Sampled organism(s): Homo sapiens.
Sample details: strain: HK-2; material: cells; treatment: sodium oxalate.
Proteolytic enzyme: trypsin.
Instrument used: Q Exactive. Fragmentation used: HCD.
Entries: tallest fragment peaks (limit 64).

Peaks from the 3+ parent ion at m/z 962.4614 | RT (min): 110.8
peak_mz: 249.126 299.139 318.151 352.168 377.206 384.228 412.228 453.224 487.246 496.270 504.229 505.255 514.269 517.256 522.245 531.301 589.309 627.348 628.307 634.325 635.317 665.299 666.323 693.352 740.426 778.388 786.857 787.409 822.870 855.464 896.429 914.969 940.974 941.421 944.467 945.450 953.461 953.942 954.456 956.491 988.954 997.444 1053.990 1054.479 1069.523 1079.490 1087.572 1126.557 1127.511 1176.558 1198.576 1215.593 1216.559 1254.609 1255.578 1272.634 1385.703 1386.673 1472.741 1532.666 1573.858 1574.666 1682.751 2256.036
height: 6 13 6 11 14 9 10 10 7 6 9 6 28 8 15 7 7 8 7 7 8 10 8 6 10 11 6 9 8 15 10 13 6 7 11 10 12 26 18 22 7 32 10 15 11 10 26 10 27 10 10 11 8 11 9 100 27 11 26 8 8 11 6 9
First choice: GYPSNIFISFDINC(cam)NDHIIC(cam)AGTEK
Chance of being right: 90%
Modifications: carbamidomethylation on C14 and carbamidomethylation on C20 | Precursor error: +16.1 ppm | Bonds covered: 11 of 24 | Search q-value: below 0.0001 | Order not shown by the fragments: G1-P3, S4-I6, I12-I18, A21-G22, T23-K25
Ion assignments: 299.139 = internal PSN, 318.151 = b3, 377.206 = y3, 487.246 = y5-H2O, 505.255 = y5, 665.299 = y6, 778.388 = y7, 822.870 = y14++, 953.942 = y16++, 988.954 = b17-H2O++, 997.444 = y17++, 1053.990 = y18++, 1054.479 = b18++, 1126.557 = b10, 1127.511 = y19++